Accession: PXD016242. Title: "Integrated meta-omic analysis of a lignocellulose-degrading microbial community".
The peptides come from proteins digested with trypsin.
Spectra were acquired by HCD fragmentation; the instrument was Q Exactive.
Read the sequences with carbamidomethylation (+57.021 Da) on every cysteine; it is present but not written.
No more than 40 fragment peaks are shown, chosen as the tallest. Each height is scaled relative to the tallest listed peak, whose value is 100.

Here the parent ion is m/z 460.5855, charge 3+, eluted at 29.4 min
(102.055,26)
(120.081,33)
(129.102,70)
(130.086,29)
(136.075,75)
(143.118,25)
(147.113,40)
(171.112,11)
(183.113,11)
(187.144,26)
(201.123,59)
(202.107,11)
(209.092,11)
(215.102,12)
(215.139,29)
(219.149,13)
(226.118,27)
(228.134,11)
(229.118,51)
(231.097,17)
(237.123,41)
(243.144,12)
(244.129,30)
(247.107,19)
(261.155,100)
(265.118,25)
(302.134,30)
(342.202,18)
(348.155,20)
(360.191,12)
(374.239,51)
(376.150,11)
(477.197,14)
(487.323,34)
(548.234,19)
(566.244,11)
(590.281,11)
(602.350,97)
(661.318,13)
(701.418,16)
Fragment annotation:
102.06	Imm-E
129.10	y1-H2O
130.09	y1-NH3
136.08	Imm-Y
143.12	int. AV-CO
147.11	y1
171.11	int. AV
187.14	a2
201.12	int. DL-CO
215.10	int. VD
215.14	b2
228.13	int. LN
229.12	int. DL
231.10	int. TE
237.12	int. TY-CO
243.14	y2-H2O
244.13	y2-NH3
247.11	int. TY-H2O
261.16	y2
265.12	int. TY
302.13	int. TEA
342.20	int. DLL
360.19	b3-H2O
374.24	y3
487.32	y4
590.28	b5-H2O
602.35	y5
661.32	b6-H2O
701.42	y6
Likeliest peptide: ITYTEAVDLLNK (almost certain, 99%)
Elemental formula: C62H102N14O21
Mass error: +0.2 ppm
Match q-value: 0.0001
Taxon: Coprothermobacter proteolyticus
Observed mass: 1378.735 Da